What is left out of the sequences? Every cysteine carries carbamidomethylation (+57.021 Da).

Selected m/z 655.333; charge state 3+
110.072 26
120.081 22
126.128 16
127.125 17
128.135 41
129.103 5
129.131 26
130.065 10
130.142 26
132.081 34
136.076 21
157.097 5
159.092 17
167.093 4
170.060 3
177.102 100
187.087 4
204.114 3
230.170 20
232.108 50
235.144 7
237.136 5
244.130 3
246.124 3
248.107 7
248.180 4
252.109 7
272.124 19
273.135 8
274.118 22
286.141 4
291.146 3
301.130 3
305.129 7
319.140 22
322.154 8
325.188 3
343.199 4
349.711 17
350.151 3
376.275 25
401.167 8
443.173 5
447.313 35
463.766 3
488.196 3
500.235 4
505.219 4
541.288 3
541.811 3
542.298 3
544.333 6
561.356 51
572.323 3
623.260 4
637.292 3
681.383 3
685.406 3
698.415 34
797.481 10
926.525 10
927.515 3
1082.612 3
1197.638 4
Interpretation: [+43.0058]-FKWYVDGVEVHNAKTK 45%; or something else 55%
Identified fragments: 463.766 (y8^2+) | 1082.612 (y10) | 541.811 (y10^2+) | 1197.638 (y11) | 129.103 (y1-H2O) | 244.130 (b3-H2O^2+) | 110.072 (immonium H) | 120.081 (immonium F) | 136.076 (immonium Y) | 159.092 (immonium W)

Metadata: Source organism: Homo sapiens. Recorded for this sample: material: induced sputum supernatant. Fragmentation was done with HCD.